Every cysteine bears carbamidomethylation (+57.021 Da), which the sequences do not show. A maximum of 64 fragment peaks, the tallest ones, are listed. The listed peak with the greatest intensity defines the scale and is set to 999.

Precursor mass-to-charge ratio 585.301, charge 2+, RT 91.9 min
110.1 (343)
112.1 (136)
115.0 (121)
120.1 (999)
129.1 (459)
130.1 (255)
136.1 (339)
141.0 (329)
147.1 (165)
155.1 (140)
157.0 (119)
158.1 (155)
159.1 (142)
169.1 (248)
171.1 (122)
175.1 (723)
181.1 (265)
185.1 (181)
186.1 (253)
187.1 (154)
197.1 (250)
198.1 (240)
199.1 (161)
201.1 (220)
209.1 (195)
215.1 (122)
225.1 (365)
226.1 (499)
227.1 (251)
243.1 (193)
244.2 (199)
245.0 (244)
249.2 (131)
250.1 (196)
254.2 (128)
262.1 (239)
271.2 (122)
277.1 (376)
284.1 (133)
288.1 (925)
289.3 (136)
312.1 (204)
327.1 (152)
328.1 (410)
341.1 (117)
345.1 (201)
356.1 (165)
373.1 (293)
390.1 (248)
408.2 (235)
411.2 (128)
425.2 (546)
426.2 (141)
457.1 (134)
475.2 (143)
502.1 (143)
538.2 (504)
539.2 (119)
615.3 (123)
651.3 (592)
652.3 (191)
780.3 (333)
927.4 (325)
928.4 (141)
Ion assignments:
175.1 y1
262.1 y2
425.2 y3
538.2 y4
651.3 y5
780.3 y6
927.4 y7
243.1 b2
390.1 b3
157.0 y1-H2O
158.1 y1-NH3
225.1 b2-H2O
226.1 b2-NH3
373.1 b3-NH3
615.3 b5-NH3
215.1 a2
120.1 immonium F
136.1 immonium Y
426.2 y3 13C
539.2 y4 13C
652.3 y5 13C
928.4 y7 13C
Likeliest peptide: QNFELLYSR
Confidence in the match: secure
Other candidates: none
Bond coverage: 7 of 8; Source protein: Pyruvate dehydrogenase complex repressor (pdhR, P0ACM1); Position in protein: 183-191; Observed mass: 1168.587 Da

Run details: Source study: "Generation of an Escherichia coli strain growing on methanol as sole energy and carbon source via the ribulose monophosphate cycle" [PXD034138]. Source species: Escherichia coli. The study compares the proteome of an ancestral methanol-dependent Escherichia coli strain (BW25113 ΔfrmA ΔtpiA expressing mdh, hps and phi) grown on methanol plus pyruvate with that of an evolved synthetic methylotroph grown on methanol alone. Five biological replicate cultures per strain were harvested at mid-exponential phase and analysed by label-free proteomics. The proteins had been digested by trypsin. What were the spectra measured on? Orbitrap Fusion Lumos. Fragment masses are of low resolution, good to about 0.5 m/z.